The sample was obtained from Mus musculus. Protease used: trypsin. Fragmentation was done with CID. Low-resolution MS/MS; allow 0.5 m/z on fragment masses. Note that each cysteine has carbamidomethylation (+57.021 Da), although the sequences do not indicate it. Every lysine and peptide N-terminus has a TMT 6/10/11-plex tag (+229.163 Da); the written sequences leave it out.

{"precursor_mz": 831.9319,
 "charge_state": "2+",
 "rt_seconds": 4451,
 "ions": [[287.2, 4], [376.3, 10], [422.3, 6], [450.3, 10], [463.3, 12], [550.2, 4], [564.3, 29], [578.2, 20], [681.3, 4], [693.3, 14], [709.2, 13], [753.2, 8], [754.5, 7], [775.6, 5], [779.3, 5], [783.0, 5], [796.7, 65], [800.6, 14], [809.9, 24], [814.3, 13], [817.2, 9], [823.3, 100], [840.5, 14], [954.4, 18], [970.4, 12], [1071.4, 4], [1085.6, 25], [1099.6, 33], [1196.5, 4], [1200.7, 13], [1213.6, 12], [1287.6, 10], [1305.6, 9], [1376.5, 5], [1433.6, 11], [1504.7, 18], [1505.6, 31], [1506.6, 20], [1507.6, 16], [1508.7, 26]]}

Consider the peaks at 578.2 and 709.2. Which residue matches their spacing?
It works out to 131.0, which fits methionine (M) (residue mass 131.0).

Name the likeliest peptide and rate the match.
GYQMNFETSK
Estimated confidence: 99%

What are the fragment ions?
mz,ion
287.2,b(1)
376.3,y(1)
422.3,a(2)
450.3,b(2)
463.3,y(2)
550.2,a(3)
564.3,y(3)
578.2,b(3)
681.3,a(4)
693.3,y(4)
709.2,b(4)
840.5,y(5)
954.4,y(6)
970.4,b(6)
1071.4,a(7)
1085.6,y(7)
1099.6,b(7)
1196.5,y(8)-NH3
1200.7,b(8)
1213.6,y(8)
1287.6,b(9)
1376.5,y(9)

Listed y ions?
y1, y2, y3, y4, y5, y6, y7, y8 and y9.

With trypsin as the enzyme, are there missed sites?
No, none.